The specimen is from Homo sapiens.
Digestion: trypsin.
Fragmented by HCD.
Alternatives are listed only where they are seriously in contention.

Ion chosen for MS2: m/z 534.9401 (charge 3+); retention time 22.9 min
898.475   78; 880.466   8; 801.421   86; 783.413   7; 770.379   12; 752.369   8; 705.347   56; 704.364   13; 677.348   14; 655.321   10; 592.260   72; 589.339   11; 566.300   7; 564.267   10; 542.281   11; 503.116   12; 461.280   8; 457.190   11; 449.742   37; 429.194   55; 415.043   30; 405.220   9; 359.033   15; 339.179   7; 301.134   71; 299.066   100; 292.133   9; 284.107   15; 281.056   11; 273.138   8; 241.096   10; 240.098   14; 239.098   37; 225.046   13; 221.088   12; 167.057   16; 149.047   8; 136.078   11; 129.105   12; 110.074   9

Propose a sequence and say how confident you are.
- YHQYIPPDQKGEK (99%)

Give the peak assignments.
| m/z | ion |
|---|---|
| 461.280 | y4 |
| 589.339 | y5 |
| 704.364 | y6 |
| 801.421 | y7 |
| 898.475 | y8 |
| 449.742 | y8^2 |
| 301.134 | b2 |
| 429.194 | b3 |
| 592.260 | b4 |
| 705.347 | b5 |
| 129.105 | y1-H2O |
| 783.413 | y7-H2O |
| 880.466 | y8-H2O |
| 273.138 | a2 |
| 564.267 | a4 |
| 677.348 | a5 |
| 292.133 | internal QY |
| 405.220 | internal QYI |
| 542.281 | internal HQYI |
| 566.300 | internal PPDQK |
| 110.074 | H immonium |
| 136.078 | Y immonium |

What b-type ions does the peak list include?
b2, b3, b4 and b5.

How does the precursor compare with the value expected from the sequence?
The calculated m/z comes out at 534.9352, for an error of +9.1 ppm.

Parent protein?
Myocardin-related transcription factor B (MRTFB, Q9ULH7), residues 294 to 306.